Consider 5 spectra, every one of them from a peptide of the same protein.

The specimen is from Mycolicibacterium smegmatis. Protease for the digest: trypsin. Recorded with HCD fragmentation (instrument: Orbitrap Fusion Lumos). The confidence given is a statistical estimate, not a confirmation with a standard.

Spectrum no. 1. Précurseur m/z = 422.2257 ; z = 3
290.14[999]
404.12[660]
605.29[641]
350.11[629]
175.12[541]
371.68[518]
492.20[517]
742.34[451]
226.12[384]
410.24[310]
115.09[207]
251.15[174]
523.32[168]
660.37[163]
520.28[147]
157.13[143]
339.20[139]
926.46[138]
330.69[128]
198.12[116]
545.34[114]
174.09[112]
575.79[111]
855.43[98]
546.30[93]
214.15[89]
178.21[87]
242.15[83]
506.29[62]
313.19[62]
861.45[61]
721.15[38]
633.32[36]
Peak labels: 175.12 -> y1 +R, 290.14 -> y2 +D, 492.20 -> y4 +SD, 605.29 -> y5 +L, 742.34 -> y6 +H, 371.68 -> y6++, 855.43 -> y7 +I, 926.46 -> y8 +A, 520.28 -> y9++ +L, 226.12 -> b2 +PQ, 339.20 -> b3 +L, 410.24 -> b4 +A, 523.32 -> b5 +I, 330.69 -> b6++ +H, 575.79 -> y10-NH3++, 506.29 -> b5-NH3, 198.12 -> a2, 214.15 -> int(QL-CO), 242.15 -> int(QL), 251.15 -> int(IH), 313.19 -> int(QLA)
Candidate sequences:
1. PQLAIHLSDDR 99%

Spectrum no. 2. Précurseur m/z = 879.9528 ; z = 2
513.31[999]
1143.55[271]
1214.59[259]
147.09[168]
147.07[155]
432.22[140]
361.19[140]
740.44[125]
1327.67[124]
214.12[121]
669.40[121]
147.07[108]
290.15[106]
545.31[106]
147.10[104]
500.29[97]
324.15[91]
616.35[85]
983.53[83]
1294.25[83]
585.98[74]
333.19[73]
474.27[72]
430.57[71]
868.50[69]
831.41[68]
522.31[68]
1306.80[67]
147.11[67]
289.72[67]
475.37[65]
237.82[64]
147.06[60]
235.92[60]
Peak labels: 513.31 -> y4, 669.40 -> y6 +GV, 740.44 -> y7 +A, 868.50 -> y8 +Q, 983.53 -> y9 +D, 1143.55 -> y10 +C(cam), 1214.59 -> y11 +A, 1327.67 -> y12 +L, 214.12 -> b3 +AAA, 361.19 -> b4 +F, 432.22 -> b5 +A, 545.31 -> b6 +L, 616.35 -> b7 +A, 333.19 -> a4, 290.15 -> int(AAF)
Candidate sequences:
1. AAAFALAC(cam)DQAGVPLQR 99%

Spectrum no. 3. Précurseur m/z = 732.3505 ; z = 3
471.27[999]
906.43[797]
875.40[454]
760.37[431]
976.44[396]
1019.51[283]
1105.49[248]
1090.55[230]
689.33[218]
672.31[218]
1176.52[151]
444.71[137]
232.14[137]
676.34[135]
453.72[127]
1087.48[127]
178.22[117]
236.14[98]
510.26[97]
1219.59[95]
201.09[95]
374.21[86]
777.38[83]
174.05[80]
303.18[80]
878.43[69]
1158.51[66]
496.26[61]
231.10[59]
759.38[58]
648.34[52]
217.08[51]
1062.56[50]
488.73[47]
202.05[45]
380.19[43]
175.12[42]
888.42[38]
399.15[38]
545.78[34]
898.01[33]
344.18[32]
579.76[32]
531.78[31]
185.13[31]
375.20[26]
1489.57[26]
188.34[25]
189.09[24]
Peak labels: 175.12 -> y1 +R, 232.14 -> y2 +G, 303.18 -> y3 +A, 374.21 -> y4 +A, 471.27 -> y5 +P, 236.14 -> y5++, 689.33 -> y6 +W(diox), 760.37 -> y7 +A, 875.40 -> y8 +D, 976.44 -> y9 +T, 488.73 -> y9++, 1105.49 -> y10 +E, 1176.52 -> y11 +A, 676.34 -> b6, 777.38 -> b7 +T, 906.43 -> b8 +E, 453.72 -> b8++, 1019.51 -> b9 +L, 510.26 -> b9++, 1090.55 -> b10 +A, 545.78 -> b10++, 1219.59 -> b11 +E, 672.31 -> y6-NH3, 1087.48 -> y10-H2O, 1158.51 -> y11-H2O, 579.76 -> y11-H2O++, 759.38 -> b7-H2O, 380.19 -> b7-H2O++, 888.42 -> b8-H2O, 444.71 -> b8-H2O++, 648.34 -> a6, 878.43 -> a8, 1062.56 -> a10, 185.13 -> int(LA), 189.09 -> int(TD-CO), 201.09 -> int(AE), 217.08 -> int(TD), 231.10 -> int(TE), 344.18 -> int(TEL)
Candidate sequences:
1. LRDAGYTELAETDAW(diox)PAAGR 90%

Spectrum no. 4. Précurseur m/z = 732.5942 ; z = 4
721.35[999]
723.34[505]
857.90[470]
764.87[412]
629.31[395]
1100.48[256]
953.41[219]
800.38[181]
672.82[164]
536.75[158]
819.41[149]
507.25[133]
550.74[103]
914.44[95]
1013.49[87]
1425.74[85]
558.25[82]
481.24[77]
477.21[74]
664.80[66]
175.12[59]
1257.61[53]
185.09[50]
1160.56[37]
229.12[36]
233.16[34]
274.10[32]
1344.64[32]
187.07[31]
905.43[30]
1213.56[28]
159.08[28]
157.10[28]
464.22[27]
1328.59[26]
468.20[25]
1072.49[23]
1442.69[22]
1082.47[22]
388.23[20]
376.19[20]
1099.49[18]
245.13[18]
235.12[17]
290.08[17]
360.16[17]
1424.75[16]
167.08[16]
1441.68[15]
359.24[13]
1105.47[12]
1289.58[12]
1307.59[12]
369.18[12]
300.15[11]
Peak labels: 175.12 -> y1 +R, 388.23 -> y4 +AAA, 819.41 -> y8, 1013.49 -> y9 +H(cam), 507.25 -> y9++, 1160.56 -> y10 +F, 1257.61 -> y11 +P, 629.31 -> y11++, 1344.64 -> y12 +S, 672.82 -> y12++, 721.35 -> y13++ +P, 481.24 -> y13+++, 764.87 -> y14++ +S, 800.38 -> y15++ +A, 857.90 -> y16++ +D, 914.44 -> y17++ +I, 464.22 -> b5, 953.41 -> b9, 477.21 -> b9++, 1100.48 -> b10 +F, 550.74 -> b10++, 1213.56 -> b11 +I, 1328.59 -> b12 +D, 664.80 -> b12++, 905.43 -> y17-H2O++, 468.20 -> b9-H2O++, 1082.47 -> b10-H2O, 1072.49 -> a10, 157.10 -> int(SP-CO), 159.08 -> int(AS), 167.08 -> int(SP-H2O), 185.09 -> int(SP), 187.07 -> int(DA), 229.12 -> int(ID), 235.12 -> int(PH), 245.13 -> int(PF), 274.10 -> int(DAS), 290.08 -> int(C(cam)E), 300.15 -> int(IDA), 369.18 -> int(SPSP), 376.19 -> int(FID)
Candidate sequences:
1. AASPHSLC(cam)EFIDASPSPFH(cam)VC(cam)ATAAAR 90%

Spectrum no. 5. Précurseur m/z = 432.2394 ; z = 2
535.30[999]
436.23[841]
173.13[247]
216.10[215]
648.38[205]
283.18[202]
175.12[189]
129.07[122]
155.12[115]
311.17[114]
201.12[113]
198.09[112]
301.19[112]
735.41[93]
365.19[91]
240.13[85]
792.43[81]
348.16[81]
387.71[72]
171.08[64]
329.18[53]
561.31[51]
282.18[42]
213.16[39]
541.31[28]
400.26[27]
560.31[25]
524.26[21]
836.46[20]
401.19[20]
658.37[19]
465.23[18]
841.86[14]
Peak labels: 175.12 -> y1 +R, 365.19 -> y2 +W(kyn), 436.23 -> y3 +A, 535.30 -> y4 +V, 648.38 -> y5 +L, 735.41 -> y6 +S, 792.43 -> y7 +G, 129.07 -> b2 +AG, 216.10 -> b3 +S, 329.18 -> b4 +L, 348.16 -> y2-NH3, 387.71 -> y7-H2O++, 198.09 -> b3-H2O, 311.17 -> b4-H2O, 301.19 -> a4, 173.13 -> int(SL-CO), 201.12 -> int(SL), 213.16 -> int(LV)
Candidate sequences:
1. AGSLVAW(kyn)R 90%

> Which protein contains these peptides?
Probable M18 family aminopeptidase 2 (apeB, I7FLC6).

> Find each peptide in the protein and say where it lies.
AASPHSLCEFIDASPSPFHVCATAAAR (2-28), LRDAGYTELAETDAWPAAGR (29-48), AGSLVAWR (54-61), PQLAIHLSDDR (148-158), AAAFALACDQAGVPLQR (344-360).

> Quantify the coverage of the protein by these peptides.
83 of the 421 residues, or 20%.